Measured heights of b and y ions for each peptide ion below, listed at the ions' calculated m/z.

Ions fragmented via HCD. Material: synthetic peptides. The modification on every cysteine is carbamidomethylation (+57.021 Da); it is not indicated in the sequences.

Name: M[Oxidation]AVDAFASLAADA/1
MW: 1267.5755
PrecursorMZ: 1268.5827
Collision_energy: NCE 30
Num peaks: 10
219.080 849 b2
318.148 889 b3
433.175 939 b4
504.212 999 b5
547.272 130 y6
651.281 779 b6
722.318 769 b7
809.350 480 b8
922.434 190 b9
993.471 240 b10

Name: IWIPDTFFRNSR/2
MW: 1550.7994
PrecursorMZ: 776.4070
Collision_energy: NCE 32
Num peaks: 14
175.119 140 y1
300.171 999 b2
376.194 50 y3
413.255 50 b3
464.243 699 y7 2+
570.283 589 y9 2+
626.825 240 y10 2+
679.363 40 y5
719.865 140 y11 2+
826.432 20 y6
927.480 70 y7
1139.559 310 y9
1252.643 60 y10
1377.695 20 b11

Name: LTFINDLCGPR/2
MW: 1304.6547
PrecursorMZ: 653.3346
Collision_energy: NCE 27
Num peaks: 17
215.139 220 b2
272.172 30 y2
329.193 160 y3
362.207 140 b3
416.193 10 y7 2+
472.735 50 y8 2+
475.292 40 b4
489.224 180 y4
546.269 200 y9 2+
596.793 50 y10 2+
602.308 170 y5
704.361 20 b6
717.335 200 y6
831.378 999 y7
944.462 440 y8
1091.530 400 y9
1192.578 70 y10

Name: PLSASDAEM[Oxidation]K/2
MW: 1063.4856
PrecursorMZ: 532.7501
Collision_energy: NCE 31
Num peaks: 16
147.113 40 y1
211.144 569 b2
294.148 230 y2
298.176 170 b3
369.213 40 b4
423.191 40 y3
456.245 20 b5
494.228 150 y4
571.272 40 b6
609.255 60 y5
642.309 10 b7
696.287 170 y6
767.324 160 y7
771.352 30 b8
854.356 999 y8
967.440 240 y9

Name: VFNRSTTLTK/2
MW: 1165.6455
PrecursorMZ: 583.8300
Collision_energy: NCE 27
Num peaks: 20
147.113 719 y1
247.144 90 b2
248.160 999 y2
361.245 150 y3
403.711 40 b7 2+
460.253 50 b8 2+
460.762 100 y8 2+
462.292 70 y4
510.777 180 b9 2+
517.288 70 b4
534.296 180 y9 2+
563.340 30 y5
604.320 20 b5
650.372 70 y6
705.368 90 b6
806.416 400 b7
919.500 979 b8
920.516 490 y8
1020.547 729 b9
1067.584 50 y9

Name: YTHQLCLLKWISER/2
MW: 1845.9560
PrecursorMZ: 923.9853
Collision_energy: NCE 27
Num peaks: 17
175.119 150 y1
391.194 200 y3
402.177 200 b3
504.278 100 y4
530.236 210 b4
643.320 250 b5
690.357 380 y5
791.930 999 y12 2+
818.452 160 y6
842.454 120 y13 2+
916.435 130 b7
931.536 160 y7
1029.519 120 b8
1044.620 70 y8
1204.651 400 y9
1317.735 340 y10
1445.793 210 y11

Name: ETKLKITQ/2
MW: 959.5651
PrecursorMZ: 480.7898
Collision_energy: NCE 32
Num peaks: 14
147.076 999 y1
231.098 300 b2
248.124 629 y2
357.231 80 b6 2+
361.208 40 y3
365.745 120 y6 2+
407.755 40 b7 2+
416.269 140 y7 2+
472.277 639 b4
489.303 320 y4
602.387 400 y5
713.456 90 b6
730.482 300 y6
814.503 80 b7

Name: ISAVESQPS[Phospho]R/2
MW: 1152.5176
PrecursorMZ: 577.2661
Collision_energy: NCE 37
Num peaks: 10
175.119 649 y1
201.123 999 b2
272.160 480 b3
371.229 140 b4
439.170 200 y3
654.261 330 y5
783.303 310 y6
882.372 90 y7
953.409 120 y8
1040.441 280 y9

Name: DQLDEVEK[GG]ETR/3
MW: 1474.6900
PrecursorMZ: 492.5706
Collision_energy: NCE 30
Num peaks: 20
175.119 190 y1
244.093 929 b2
276.167 420 y2
324.177 170 y4 2+
357.177 90 b3
388.698 110 y5 2+
405.209 659 y3
438.233 250 y6 2+
472.204 50 b4
502.754 90 y7 2+
560.267 410 y8 2+
601.246 50 b5
616.810 390 y9 2+
647.347 679 y4
651.296 20 b10 2+
680.839 40 y10 2+
776.390 999 y5
875.458 470 y6
1004.501 170 y7
1119.528 180 y8

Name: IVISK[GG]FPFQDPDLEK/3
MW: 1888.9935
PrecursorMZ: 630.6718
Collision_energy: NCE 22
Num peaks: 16
213.160 380 b2
326.244 40 b3
389.239 10 y3
544.767 60 y9 2+
601.319 80 y5
618.301 40 y10 2+
716.346 50 y6
739.370 80 y11 2+
782.886 250 y12 2+
802.482 30 b6
839.428 999 y13 2+
844.405 50 y7
888.962 80 y14 2+
991.473 20 y8
1088.526 130 y9
1235.594 40 y10

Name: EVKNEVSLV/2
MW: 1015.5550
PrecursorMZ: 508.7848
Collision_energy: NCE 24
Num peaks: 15
118.086 783 y1
229.118 108 b2
231.170 851 y2
318.202 310 y3
350.187 54 b6 2+
357.213 13 b3
393.703 230 b7 2+
417.271 40 y4
450.245 203 b8 2+
471.256 135 b4
600.299 95 b5
699.367 391 b6
786.399 999 b7
788.451 419 y7
899.483 459 b8

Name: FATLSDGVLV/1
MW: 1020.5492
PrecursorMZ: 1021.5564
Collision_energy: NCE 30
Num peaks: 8
219.113 577 b2
231.170 233 y2
320.160 999 b3
433.245 211 b4
520.277 155 b5
635.304 222 b6
692.325 466 b7
791.393 544 b8